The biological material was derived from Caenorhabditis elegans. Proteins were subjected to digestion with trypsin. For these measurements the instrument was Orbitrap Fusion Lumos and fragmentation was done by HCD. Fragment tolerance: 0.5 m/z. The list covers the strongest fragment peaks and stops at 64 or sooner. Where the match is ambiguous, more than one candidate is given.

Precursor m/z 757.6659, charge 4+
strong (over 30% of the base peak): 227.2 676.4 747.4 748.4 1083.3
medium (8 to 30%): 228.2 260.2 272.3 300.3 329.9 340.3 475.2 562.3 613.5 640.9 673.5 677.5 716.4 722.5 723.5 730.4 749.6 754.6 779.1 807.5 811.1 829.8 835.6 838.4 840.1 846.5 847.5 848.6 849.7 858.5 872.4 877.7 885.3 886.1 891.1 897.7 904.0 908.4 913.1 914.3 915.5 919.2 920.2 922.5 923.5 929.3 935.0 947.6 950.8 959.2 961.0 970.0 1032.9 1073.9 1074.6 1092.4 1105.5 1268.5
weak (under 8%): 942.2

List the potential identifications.
LIIWTESAFKKLDTIYGTTVANSSQLK, probability 99%

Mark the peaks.
227.2 -> b2, 260.2 -> y2, 340.3 -> b3, 475.2 -> y4, 562.3 -> y5, 676.4 -> y6, 677.5 -> y6 iso1, 730.4 -> y7-NH3, 747.4 -> y7, 748.4 -> y7 iso1, 846.5 -> y8, 947.6 -> y9, 1105.5 -> y11

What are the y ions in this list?
y2, y4, y5, y6, y7, y8, y9 and y11.

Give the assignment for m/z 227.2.
The ion b2 gives the peak at m/z 227.2; it corresponds to the first 2 residues (LI), charge 1+.

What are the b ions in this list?
b2 and b3.